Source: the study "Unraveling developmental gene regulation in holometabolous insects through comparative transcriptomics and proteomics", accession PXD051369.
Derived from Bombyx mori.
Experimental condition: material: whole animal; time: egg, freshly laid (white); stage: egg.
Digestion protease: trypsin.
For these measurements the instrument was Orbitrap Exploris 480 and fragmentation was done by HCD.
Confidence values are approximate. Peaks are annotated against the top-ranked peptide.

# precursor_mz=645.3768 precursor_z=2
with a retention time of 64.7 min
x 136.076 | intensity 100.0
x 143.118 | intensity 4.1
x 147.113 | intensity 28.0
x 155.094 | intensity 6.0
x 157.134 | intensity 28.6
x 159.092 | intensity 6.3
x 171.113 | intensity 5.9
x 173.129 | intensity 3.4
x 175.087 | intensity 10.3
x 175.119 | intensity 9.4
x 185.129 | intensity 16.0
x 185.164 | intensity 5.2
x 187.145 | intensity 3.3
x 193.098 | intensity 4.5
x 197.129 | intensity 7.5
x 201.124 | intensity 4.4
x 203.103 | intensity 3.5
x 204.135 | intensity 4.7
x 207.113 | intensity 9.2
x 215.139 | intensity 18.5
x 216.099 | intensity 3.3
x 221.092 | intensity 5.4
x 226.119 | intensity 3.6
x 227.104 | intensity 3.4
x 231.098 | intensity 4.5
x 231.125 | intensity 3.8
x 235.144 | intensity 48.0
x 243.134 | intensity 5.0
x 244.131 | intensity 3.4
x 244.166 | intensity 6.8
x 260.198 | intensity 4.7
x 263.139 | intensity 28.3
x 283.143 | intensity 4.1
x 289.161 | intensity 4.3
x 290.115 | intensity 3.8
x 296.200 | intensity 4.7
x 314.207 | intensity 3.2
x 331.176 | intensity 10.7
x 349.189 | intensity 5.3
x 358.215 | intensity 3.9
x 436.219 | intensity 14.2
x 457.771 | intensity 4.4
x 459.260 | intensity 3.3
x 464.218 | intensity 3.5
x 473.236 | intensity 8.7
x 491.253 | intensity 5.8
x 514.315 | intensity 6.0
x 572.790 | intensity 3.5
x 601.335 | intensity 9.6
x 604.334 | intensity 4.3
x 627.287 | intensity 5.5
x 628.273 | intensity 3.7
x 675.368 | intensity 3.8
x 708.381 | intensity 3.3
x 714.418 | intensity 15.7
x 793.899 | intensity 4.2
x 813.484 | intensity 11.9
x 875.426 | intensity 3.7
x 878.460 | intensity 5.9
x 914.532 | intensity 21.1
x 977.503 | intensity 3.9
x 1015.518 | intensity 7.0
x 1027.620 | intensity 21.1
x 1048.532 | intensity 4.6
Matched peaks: 136.076 [immonium Y], 147.113 [y1], 173.129 [int(TV-CO)], 187.145 [int(LT-CO)], 197.129 [int(LT-H2O)], 201.124 [int(TV)], 215.139 [int(LT)], 235.144 [a2], 244.131 [int(KD)], 244.166 [y2], 263.139 [b2], 296.200 [int(VLT-H2O)], 314.207 [int(VLT)], 358.215 [y3], 457.771 [y8²⁺], 459.260 [b4-H2O], 473.236 [y4], 514.315 [y9²⁺], 601.335 [y5], 714.418 [y6], 813.484 [y7], 914.532 [y8], 1027.620 [y9]
Candidate peptides:
1. YVLTVLKDNPK [firm]
Modifications: none
Calculated monoisotopic mass: 1288.7391 Da
Precursor error: -0.0 ppm
Share of listed intensity explained: 59%
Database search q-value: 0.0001
Protein: Short-chain dehydrogenase/reductase (BmSDR1, D4Q9I1)
Taxon: Bombyx mori